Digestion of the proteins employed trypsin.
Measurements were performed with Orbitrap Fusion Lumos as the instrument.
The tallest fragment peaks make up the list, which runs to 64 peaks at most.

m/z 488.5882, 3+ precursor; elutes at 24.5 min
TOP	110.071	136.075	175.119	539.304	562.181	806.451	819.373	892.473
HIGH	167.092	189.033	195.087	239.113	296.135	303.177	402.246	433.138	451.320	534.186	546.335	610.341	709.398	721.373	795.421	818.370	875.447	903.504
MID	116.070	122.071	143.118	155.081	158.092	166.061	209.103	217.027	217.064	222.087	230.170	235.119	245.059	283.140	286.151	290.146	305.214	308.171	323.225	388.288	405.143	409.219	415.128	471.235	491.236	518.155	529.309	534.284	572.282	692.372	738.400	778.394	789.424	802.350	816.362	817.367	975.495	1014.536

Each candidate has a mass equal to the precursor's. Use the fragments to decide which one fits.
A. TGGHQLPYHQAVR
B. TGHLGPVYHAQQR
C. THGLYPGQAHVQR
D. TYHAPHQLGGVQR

It is C, THGLYPGQAHVQR.

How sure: near certain, 99%
Assigned peaks:
175.119: y1
303.177: y2
402.246: y3
539.304: y4
610.341: y5
738.400: y6
795.421: y7
892.473: y8
239.113: b2
296.135: b3
409.219: b4
572.282: b5
158.092: y1-NH3
286.151: y2-NH3
721.373: y6-NH3
778.394: y7-NH3
875.447: y8-NH3
155.081: int PG
167.092: int HG-CO
195.087: int HG
209.103: int AH
283.140: int PGQ
308.171: int HGL
471.235: int HGLY
491.236: int PGQAH
110.071: imm. H
136.075: imm. Y